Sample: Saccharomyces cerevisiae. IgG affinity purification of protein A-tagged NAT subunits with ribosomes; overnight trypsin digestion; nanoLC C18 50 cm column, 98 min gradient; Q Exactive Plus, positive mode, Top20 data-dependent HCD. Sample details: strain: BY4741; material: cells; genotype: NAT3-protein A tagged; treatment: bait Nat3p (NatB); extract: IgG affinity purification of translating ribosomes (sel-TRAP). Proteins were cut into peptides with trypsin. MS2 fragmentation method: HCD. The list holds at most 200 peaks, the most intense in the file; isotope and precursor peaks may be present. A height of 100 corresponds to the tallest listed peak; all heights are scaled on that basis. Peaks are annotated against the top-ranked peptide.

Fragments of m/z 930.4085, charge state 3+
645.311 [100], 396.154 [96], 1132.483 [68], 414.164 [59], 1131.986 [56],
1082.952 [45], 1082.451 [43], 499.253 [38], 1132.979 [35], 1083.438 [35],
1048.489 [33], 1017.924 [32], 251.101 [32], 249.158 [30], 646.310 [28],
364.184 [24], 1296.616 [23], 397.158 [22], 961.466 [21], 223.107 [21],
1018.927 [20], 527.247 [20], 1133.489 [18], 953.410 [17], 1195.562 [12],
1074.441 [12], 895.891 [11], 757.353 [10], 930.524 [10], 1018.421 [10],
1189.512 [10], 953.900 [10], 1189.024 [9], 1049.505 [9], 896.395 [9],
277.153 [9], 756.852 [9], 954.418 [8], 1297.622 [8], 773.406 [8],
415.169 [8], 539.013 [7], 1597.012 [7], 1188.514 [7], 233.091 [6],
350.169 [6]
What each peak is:
645.311	y5+
773.406	y6+ +K
961.466	y8+ +GM
1048.489	y9+ +S
1195.562	y10+ +F
1296.616	y11+ +T
756.852	y13++ +SE
895.891	y15++ +YD
953.410	y16++ +D
1017.924	y17++ +E
1082.451	y18++ +E
1131.986	y19++ +V
1188.514	y20++ +I
251.101	b2+ +YS
414.164	b3+ +Y
527.247	b4+ +I
233.091	b2-H2O+
396.154	b3-H2O+
223.107	a2+
499.253	a4+
249.158	internal YI-CO
277.153	internal YI
364.184	internal SYI
397.158	b3-H2O+ isotope
415.169	b3+ isotope
646.310	y5+ isotope
757.353	y13++ isotope
896.395	y15++ isotope
1018.421	y17++ isotope
1018.927	y17++ 2nd isotope
1082.952	y18++ isotope
1132.483	y19++ isotope
1132.979	y19++ 2nd isotope
1133.489	y19++ 3rd isotope
1189.024	y20++ isotope
1297.622	y11+ isotope
Top candidate: YSYIVEEDYDSETFSGMKPQMNR
Estimated confidence: very strong, 99%
Modifications: none
Chemical formula: C121H177N29O43S2
Calculated mass: 2788.1996 Da
Share of listed intensity explained: 90%
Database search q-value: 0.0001
Observed mass: 2788.204 Da
Order taken from the database: Y1-S2, Y9-D10, S11-E12, G16-M17, P19-R23